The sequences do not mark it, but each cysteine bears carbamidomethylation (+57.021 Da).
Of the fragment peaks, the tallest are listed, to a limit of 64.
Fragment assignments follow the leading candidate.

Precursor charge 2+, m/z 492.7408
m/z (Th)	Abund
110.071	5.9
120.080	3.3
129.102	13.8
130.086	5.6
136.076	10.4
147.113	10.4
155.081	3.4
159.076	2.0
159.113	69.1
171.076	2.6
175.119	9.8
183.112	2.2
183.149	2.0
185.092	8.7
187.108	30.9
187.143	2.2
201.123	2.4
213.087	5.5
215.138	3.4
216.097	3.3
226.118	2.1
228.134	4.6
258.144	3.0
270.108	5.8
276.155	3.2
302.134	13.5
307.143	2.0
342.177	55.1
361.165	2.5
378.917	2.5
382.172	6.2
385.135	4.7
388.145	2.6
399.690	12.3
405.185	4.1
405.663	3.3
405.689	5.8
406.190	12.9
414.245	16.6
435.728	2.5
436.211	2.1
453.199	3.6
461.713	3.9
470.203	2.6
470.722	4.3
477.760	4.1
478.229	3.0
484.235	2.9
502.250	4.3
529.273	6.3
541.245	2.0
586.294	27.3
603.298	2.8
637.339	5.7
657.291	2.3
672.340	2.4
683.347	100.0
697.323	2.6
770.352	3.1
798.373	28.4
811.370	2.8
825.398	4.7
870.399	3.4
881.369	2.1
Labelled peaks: 155.081 -> int. PG, 159.113 -> a2, 175.119 -> y1, 185.092 -> int. DP-CO, 187.108 -> b2, 213.087 -> int. DP, 270.108 -> int. DPG, 302.134 -> b3, 342.177 -> y7 2+, 385.135 -> int. DPGS[Formyl], 399.690 -> y8 2+, 414.245 -> y4, 529.273 -> y5, 586.294 -> y6, 683.347 -> y7, 798.373 -> y8
Peptide call: SVDPGS[Formyl]PAAR, 90%
Precursor error: -0.2 ppm
Bond coverage: 6 of 9
Species: Homo sapiens
Precursor neutral mass: 983.467 Da
Order not shown by the fragments: S1-V2, P7-A9

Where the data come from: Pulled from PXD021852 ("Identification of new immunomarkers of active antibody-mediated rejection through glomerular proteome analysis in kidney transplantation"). The sample analysed here came from Homo sapiens. Recorded for this sample: material: laser-microdissected glomeruli from FFPE kidney allograft biopsy. Proteolysis was carried out with trypsin. MS/MS acquired on Orbitrap Fusion Lumos.